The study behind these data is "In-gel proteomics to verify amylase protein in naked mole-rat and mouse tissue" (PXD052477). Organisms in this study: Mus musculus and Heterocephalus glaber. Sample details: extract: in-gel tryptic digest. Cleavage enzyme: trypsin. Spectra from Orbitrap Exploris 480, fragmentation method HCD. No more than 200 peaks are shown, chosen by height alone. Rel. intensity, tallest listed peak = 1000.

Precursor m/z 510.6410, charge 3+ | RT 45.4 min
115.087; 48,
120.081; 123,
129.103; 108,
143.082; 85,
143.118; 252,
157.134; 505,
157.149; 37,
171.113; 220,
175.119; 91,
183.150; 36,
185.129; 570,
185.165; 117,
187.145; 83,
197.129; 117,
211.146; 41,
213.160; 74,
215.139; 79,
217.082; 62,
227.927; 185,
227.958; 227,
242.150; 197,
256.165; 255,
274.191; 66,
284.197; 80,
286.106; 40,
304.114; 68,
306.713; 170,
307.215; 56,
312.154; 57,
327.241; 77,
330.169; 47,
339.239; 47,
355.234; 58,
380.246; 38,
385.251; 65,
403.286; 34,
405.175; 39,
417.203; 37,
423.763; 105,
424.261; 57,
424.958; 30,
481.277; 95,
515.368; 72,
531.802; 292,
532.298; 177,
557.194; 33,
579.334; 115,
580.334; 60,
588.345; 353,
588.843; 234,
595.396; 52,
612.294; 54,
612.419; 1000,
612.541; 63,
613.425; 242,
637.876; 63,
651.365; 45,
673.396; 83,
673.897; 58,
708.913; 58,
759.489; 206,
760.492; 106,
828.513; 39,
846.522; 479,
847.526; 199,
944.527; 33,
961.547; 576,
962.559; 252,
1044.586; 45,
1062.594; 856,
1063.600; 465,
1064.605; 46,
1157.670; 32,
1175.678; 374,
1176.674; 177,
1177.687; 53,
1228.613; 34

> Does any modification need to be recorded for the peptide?
No, nothing to report.

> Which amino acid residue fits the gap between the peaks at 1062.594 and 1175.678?
Delta = 113.084; match: leucine or isoleucine (L/I) (residue mass 113.084).

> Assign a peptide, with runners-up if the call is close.
IAAVLTDSFPLKVR - secure, 99%

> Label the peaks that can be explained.
- 115.087: int(AA-CO)
- 120.081: F immonium
- 143.082: int(AA)
- 143.118: int(AV-CO)
- 157.134: a2
- 171.113: int(AV)
- 175.119: y1
- 183.150: int(PL-CO)
- 185.129: b2
- 185.165: int(VL-CO)
- 187.145: int(LT-CO)
- 197.129: int(LT-H2O)
- 211.146: int(PL)
- 213.160: int(VL)
- 215.139: int(LT)
- 217.082: int(TD)
- 242.150: int(AAV)
- 256.165: b3
- 274.191: y2
- 284.197: int(AVL)
- 286.106: int(TDS-H2O)
- 304.114: int(TDS)
- 306.713: y5++
- 307.215: y5++ iso1
- 312.154: int(LTD-H2O)
- 327.241: a4
- 330.169: int(LTD)
- 339.239: int(PLK)
- 355.234: b4
- 380.246: y6++
- 385.251: y3-NH3
- 423.763: y7++
- 424.261: y7++ iso1
- 481.277: y8++
- 515.368: y4
- 531.802: y9++
- 579.334: y10-H2O++
- 588.345: y10++
- 588.843: y10++ iso1
- 595.396: y5-NH3
- 612.419: y5
- 613.425: y5 iso1
- 637.876: y11++
- 673.396: y12++
- 673.897: y12++ iso1
- 708.913: y13++
- 759.489: y6
- 760.492: y6 iso1
- 828.513: y7-H2O
- 846.522: y7
- 847.526: y7 iso1
- 944.527: y8-NH3
- 961.547: y8
- 962.559: y8 iso1
- 1044.586: y9-H2O
- 1062.594: y9
- 1063.600: y9 iso1
- 1064.605: y9 iso2
- 1157.670: y10-H2O
- 1175.678: y10
- 1176.674: y10 iso1
- 1177.687: y10 iso2

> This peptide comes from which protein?
Alpha-tocopherol transfer protein (Ttpa, Q8BWP5, Mus musculus), residues 179 to 192; it is shared, with other genes numbering 1.

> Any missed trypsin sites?
Cleavage did not occur after K12; the total is 1.